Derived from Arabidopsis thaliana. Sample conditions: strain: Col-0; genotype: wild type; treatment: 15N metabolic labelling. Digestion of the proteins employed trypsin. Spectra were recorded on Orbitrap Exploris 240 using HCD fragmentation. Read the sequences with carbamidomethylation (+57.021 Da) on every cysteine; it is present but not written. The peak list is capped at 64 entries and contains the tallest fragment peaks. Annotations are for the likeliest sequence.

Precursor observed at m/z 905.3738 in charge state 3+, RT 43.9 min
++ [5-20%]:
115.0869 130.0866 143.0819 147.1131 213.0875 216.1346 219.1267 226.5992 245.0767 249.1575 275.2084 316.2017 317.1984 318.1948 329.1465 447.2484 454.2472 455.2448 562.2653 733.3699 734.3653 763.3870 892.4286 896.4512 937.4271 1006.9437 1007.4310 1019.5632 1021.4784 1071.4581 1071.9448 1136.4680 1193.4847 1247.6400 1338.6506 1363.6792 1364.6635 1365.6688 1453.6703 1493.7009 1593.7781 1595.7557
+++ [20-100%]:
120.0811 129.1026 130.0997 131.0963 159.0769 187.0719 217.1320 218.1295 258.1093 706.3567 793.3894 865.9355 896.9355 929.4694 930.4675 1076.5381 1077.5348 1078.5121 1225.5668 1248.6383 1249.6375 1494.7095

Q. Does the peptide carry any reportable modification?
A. No, none to report.

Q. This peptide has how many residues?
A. It has 24 residues.

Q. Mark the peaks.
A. 147.11 [y1+ +K], 275.21 [y2+ +K], 763.39 [y6+], 892.43 [y7+ +E], 1021.48 [y8+ +E], 1225.57 [y10+ +FG], 1338.65 [y11+ +L], 1453.67 [y12+ +D], 1071.46 [y18++], 1193.48 [y20++ +DE], 187.07 [b2+ +DA], 258.11 [b3+ +A], 329.15 [b4+ +A], 129.10 [y1-H2O+], 130.09 [y1-NH3+], 159.08 [a2+], 120.08 [Imm-F]

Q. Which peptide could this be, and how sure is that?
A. DAAADEEDDDDVDLFGEETEEEKK (0.99)

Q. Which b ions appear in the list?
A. b2, b3 and b4.

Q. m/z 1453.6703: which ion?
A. The identity of the m/z 1453.6703 peak is y12+: the last 12 residues (DLFGEETEEEKK), charge 1+.

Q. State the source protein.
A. Elongation factor 1-delta 1 (At1g30230, P48006), residues 99 to 122; the same sequence is also encoded elsewhere (other genes: 4).